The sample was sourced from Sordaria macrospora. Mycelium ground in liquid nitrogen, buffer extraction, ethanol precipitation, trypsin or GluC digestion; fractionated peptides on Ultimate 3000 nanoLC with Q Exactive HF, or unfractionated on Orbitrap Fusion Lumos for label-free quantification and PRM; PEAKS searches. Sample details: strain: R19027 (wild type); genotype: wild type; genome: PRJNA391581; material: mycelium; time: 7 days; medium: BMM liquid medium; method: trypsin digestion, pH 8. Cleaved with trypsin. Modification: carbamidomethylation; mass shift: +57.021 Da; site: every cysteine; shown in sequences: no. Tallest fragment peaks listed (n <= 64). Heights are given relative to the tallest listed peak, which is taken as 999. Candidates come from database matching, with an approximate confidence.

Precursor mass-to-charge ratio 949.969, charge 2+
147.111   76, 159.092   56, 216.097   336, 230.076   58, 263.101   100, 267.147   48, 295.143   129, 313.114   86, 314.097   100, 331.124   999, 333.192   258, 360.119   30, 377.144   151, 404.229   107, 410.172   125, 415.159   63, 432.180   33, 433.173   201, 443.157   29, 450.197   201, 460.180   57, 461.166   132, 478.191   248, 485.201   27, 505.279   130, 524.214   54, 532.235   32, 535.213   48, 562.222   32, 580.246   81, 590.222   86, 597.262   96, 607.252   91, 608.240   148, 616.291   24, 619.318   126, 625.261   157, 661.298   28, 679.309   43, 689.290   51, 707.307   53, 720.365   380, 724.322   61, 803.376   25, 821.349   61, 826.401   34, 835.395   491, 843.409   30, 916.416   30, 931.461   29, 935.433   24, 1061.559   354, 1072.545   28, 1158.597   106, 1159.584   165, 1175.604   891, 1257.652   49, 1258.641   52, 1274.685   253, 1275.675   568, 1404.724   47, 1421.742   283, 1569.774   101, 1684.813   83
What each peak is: y1 at 147.11, y2 at 333.19, y3 at 404.23, y4 at 505.28, y5 at 619.32, y6 at 720.37, y7 at 835.40, y9 at 1061.56, y10 at 1175.60, y11 at 1274.69, y12 at 1421.74, b2 at 216.10, b3 at 331.12, b4 at 478.19, b5 at 625.26, b6 at 724.32, y8-17 at 931.46, y11-17 at 1257.65, y12-17 at 1404.72, b3-18 at 313.11, b3-17 at 314.10, b4-18 at 460.18, b4-17 at 461.17, b5-18 at 607.25, b5-17 at 608.24, b6-17 at 707.31, b7-17 at 821.35, a4 at 450.20, a5 at 597.26, internal-ND at 230.08, internal-DF at 263.10, internal-FF-28 at 267.15, internal-FF at 295.14, internal-NDF at 377.14, internal-DFF at 410.17, internal-NDFF at 524.21, imm. W at 159.09
Candidate: TNDFFVNLLDTNTAWK (confidence 99%)
Formula: C87H127N21O27
Theoretical neutral mass: 1897.9210 Da
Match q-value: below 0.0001
Source protein: Catalase-peroxidase (katG, A0A8S8ZXI8)
Species: Sordaria macrospora
Termini: one end was not made by the enzyme
Residues the ladder does not order: T1-N2